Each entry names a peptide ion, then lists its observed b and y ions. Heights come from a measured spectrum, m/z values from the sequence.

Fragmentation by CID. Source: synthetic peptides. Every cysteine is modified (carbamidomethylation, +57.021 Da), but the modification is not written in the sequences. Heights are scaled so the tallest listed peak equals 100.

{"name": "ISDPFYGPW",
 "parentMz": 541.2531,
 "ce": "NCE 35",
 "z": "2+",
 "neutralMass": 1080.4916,
 "ms2": {"201.123": [3, "b2"], "205.097": [17, "y1"], "302.150": [9, "y2"], "316.150": [4, "b3"], "359.171": [92, "y3"], "413.203": [2, "b4"], "522.235": [31, "y4"], "560.271": [37, "b5"], "723.335": [100, "b6"], "766.356": [13, "y6"], "780.356": [6, "b7"], "877.409": [19, "b8"], "968.415": [2, "y8"]}}

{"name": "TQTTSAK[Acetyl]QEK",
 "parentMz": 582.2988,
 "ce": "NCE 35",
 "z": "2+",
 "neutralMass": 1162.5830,
 "ms2": {"230.114": [23, "b2"], "276.155": [2, "y2"], "331.161": [5, "b3"], "404.214": [5, "y3"], "432.209": [3, "b4"], "467.746": [3, "y8²⁺"], "509.246": [2, "b9²⁺"], "519.241": [3, "b5"], "531.775": [3, "y9²⁺"], "574.320": [100, "y4"], "645.357": [10, "y5"], "732.389": [14, "y6"], "760.384": [3, "b7"], "833.436": [22, "y7"], "888.442": [2, "b8"], "934.484": [65, "y8"], "1017.485": [7, "b9"]}}

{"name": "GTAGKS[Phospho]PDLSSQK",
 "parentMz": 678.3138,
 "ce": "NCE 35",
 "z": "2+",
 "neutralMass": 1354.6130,
 "ms2": {"275.171": [4, "y2"], "287.135": [5, "b4"], "340.144": [1, "b7²⁺"], "362.203": [18, "y3"], "397.658": [18, "b8²⁺"], "415.230": [25, "b5"], "449.235": [51, "y4"], "535.250": [6, "y9²⁺"], "541.232": [4, "b11²⁺"], "562.320": [69, "y5"], "563.761": [41, "y10²⁺"], "582.228": [16, "b6"], "599.279": [47, "y11²⁺"], "605.261": [6, "b12²⁺"], "649.803": [17, "y12²⁺"], "774.399": [100, "y7"], "794.308": [28, "b8"], "907.392": [18, "b9"], "941.398": [28, "y8"], "994.424": [6, "b10"], "1069.493": [3, "y9"], "1081.456": [2, "b11"], "1126.514": [6, "y10"], "1197.551": [4, "y11"], "1209.515": [7, "b12"]}}

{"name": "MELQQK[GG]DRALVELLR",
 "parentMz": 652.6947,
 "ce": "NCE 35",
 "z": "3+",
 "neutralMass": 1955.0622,
 "ms2": {"201.147": [2, "y3²⁺"], "261.090": [33, "b2"], "288.203": [4, "y2"], "315.203": [1, "y5²⁺"], "371.745": [3, "y6²⁺"], "374.174": [16, "b3"], "401.287": [5, "y3"], "407.263": [3, "y7²⁺"], "485.314": [28, "y8²⁺"], "494.232": [2, "b7²⁺"], "502.233": [18, "b4"], "530.330": [17, "y4"], "542.827": [22, "y9²⁺"], "572.282": [20, "b8²⁺"], "607.801": [25, "b9²⁺"], "629.398": [28, "y5"], "630.292": [32, "b5"], "663.896": [39, "y10²⁺"], "713.877": [10, "b11²⁺"], "727.926": [57, "y11²⁺"], "742.482": [11, "y6"], "778.398": [8, "b12²⁺"], "791.955": [95, "y12²⁺"], "813.519": [12, "y7"], "834.941": [9, "b13²⁺"], "848.497": [100, "y13²⁺"], "872.429": [8, "b6"], "891.483": [9, "b14²⁺"], "913.018": [35, "y14²⁺"], "969.620": [3, "y8"], "987.456": [5, "b7"], "1084.647": [1, "y9"]}}

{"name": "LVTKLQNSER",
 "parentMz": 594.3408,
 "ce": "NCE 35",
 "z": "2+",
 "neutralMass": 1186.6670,
 "ms2": {"175.119": [2, "y1"], "213.160": [5, "b2"], "304.162": [1, "y2"], "314.207": [5, "b3"], "391.194": [5, "y3"], "437.741": [16, "y7²⁺"], "442.302": [5, "b4"], "488.265": [100, "y8²⁺"], "505.237": [14, "y4"], "507.285": [2, "b9²⁺"], "537.799": [15, "y9²⁺"], "555.386": [13, "b5"], "633.295": [36, "y5"], "683.445": [5, "b6"], "746.379": [66, "y6"], "797.488": [2, "b7"], "874.474": [11, "y7"], "975.522": [31, "y8"], "1013.563": [5, "b9"]}}

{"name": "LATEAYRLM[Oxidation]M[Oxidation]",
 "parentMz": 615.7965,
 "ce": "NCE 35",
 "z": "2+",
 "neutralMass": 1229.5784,
 "ms2": {"185.128": [3, "b2"], "286.176": [7, "b3"], "313.089": [24, "y2"], "373.172": [4, "y5²⁺"], "408.691": [2, "y6²⁺"], "415.219": [7, "b4"], "426.173": [30, "y3"], "473.212": [2, "y7²⁺"], "486.256": [15, "b5"], "523.736": [100, "y8²⁺"], "533.273": [7, "b9²⁺"], "559.254": [9, "y9²⁺"], "582.274": [48, "y4"], "649.319": [11, "b6"], "745.337": [80, "y5"], "805.420": [43, "b7"], "816.374": [66, "y6"], "918.504": [43, "b8"], "945.417": [21, "y7"], "1046.464": [20, "y8"], "1065.540": [40, "b9"], "1117.502": [2, "y9"]}}

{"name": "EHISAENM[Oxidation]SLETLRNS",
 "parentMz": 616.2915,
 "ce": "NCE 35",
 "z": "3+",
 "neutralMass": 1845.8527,
 "ms2": {"220.093": [11, "y2"], "245.143": [1, "y4²⁺"], "267.109": [5, "b2"], "269.635": [4, "b5²⁺"], "295.666": [3, "y5²⁺"], "360.188": [5, "y6²⁺"], "376.194": [38, "y3"], "380.193": [5, "b3"], "391.177": [3, "b7²⁺"], "416.730": [4, "y7²⁺"], "460.246": [6, "y8²⁺"], "464.695": [32, "b8²⁺"], "467.225": [6, "b4"], "489.278": [27, "y4"], "508.211": [22, "b9²⁺"], "533.763": [10, "y9²⁺"], "538.262": [17, "b5"], "564.753": [84, "b10²⁺"], "590.326": [62, "y5"], "629.274": [32, "b11²⁺"], "667.305": [9, "b6"], "679.798": [32, "b12²⁺"], "719.368": [100, "y6"], "734.341": [3, "y13²⁺"], "736.340": [23, "b13²⁺"], "781.348": [10, "b7"], "790.883": [6, "y14²⁺"], "814.391": [77, "b14²⁺"], "832.452": [12, "y7"], "871.412": [20, "b15²⁺"], "919.484": [13, "y8"], "928.383": [6, "b8"], "1015.415": [6, "b9"], "1128.499": [2, "b10"]}}

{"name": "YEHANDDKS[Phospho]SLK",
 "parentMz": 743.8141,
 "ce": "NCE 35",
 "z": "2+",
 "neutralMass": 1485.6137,
 "ms2": {"260.197": [13, "y2"], "347.229": [43, "y3"], "379.178": [3, "y6²⁺"], "430.172": [36, "b3"], "501.209": [22, "b4"], "514.227": [4, "y4"], "597.761": [100, "y10²⁺"], "614.219": [16, "b10²⁺"], "615.252": [19, "b5"], "642.322": [26, "y5"], "662.282": [13, "y11²⁺"], "670.761": [6, "b11²⁺"], "730.279": [41, "b6"], "757.349": [5, "y6"], "845.306": [41, "b7"], "872.376": [20, "y7"], "973.401": [60, "b8"], "986.419": [16, "y8"], "1057.456": [22, "y9"], "1140.399": [3, "b9"], "1194.515": [5, "y10"], "1323.558": [2, "y11"], "1340.516": [13, "b11"]}}

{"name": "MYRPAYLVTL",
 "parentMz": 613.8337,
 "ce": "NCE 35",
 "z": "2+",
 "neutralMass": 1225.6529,
 "ms2": {"233.150": [24, "y2"], "332.218": [3, "y3"], "445.302": [6, "y4"], "448.228": [3, "b7²⁺"], "451.212": [5, "b3"], "497.763": [33, "b8²⁺"], "548.265": [100, "b4"], "619.302": [2, "b5"], "776.455": [3, "y7"], "782.365": [11, "b6"], "895.449": [10, "b7"], "932.556": [1, "y8"], "994.518": [51, "b8"], "1095.566": [3, "b9"]}}

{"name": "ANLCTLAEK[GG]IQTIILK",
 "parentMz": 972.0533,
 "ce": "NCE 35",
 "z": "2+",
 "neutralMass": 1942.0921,
 "ms2": {"299.171": [5, "b3"], "373.281": [32, "y3"], "459.202": [5, "b4"], "486.365": [14, "y4"], "535.850": [1, "y8²⁺"], "560.250": [6, "b5"], "587.413": [34, "y5"], "600.372": [2, "y9²⁺"], "635.890": [7, "y10²⁺"], "673.334": [11, "b6"], "678.851": [2, "b11²⁺"], "692.432": [2, "y11²⁺"], "715.471": [49, "y6"], "729.375": [5, "b12²⁺"], "742.956": [5, "y12²⁺"], "744.371": [11, "b7"], "785.917": [8, "b13²⁺"], "822.971": [34, "y13²⁺"], "828.555": [64, "y7"], "842.459": [8, "b14²⁺"], "873.413": [18, "b8"], "879.513": [19, "y14²⁺"], "899.001": [10, "b15²⁺"], "936.535": [8, "y15²⁺"], "1070.693": [51, "y8"], "1115.551": [20, "b9"], "1199.736": [71, "y9"], "1228.635": [21, "b10"], "1270.773": [100, "y10"], "1356.694": [16, "b11"], "1383.857": [26, "y11"], "1457.742": [7, "b12"], "1484.905": [25, "y12"], "1570.826": [23, "b13"], "1644.935": [5, "y13"], "1683.910": [15, "b14"], "1796.994": [5, "b15"]}}

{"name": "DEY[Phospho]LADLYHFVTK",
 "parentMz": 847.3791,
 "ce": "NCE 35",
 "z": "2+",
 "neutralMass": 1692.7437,
 "ms2": {"245.077": [6, "b2"], "248.160": [5, "y2"], "347.229": [12, "y3"], "397.713": [9, "y6²⁺"], "454.255": [7, "y7²⁺"], "488.106": [59, "b3"], "494.297": [25, "y4"], "511.769": [4, "y8²⁺"], "547.287": [15, "y9²⁺"], "601.191": [34, "b4"], "603.830": [16, "y10²⁺"], "631.356": [52, "y5"], "672.228": [23, "b5"], "674.268": [8, "b10²⁺"], "725.344": [61, "y11²⁺"], "774.326": [43, "b12²⁺"], "787.255": [47, "b6"], "789.866": [44, "y12²⁺"], "794.420": [100, "y6"], "900.339": [20, "b7"], "907.504": [85, "y7"], "1022.531": [59, "y8"], "1063.402": [21, "b8"], "1093.568": [62, "y9"], "1200.461": [24, "b9"], "1206.652": [33, "y10"], "1347.529": [16, "b10"], "1446.598": [20, "b11"], "1449.681": [3, "y11"], "1547.645": [7, "b12"]}}

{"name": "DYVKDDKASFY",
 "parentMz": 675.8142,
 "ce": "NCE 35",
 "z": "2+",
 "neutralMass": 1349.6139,
 "ms2": {"279.098": [57, "b2"], "329.150": [26, "y2"], "378.166": [19, "b3"], "416.182": [5, "y3"], "423.187": [2, "y7²⁺"], "432.709": [2, "b7²⁺"], "468.227": [2, "b8²⁺"], "487.219": [39, "y4"], "506.261": [6, "b4"], "511.743": [8, "b9²⁺"], "536.769": [57, "y9²⁺"], "585.277": [66, "b10²⁺"], "615.314": [18, "y5"], "618.301": [100, "y10²⁺"], "621.288": [22, "b5"], "730.341": [23, "y6"], "736.315": [20, "b6"], "845.368": [75, "y7"], "864.410": [14, "b7"], "935.447": [22, "b8"], "973.463": [78, "y8"], "1022.479": [24, "b9"], "1072.531": [16, "y9"], "1169.547": [7, "b10"]}}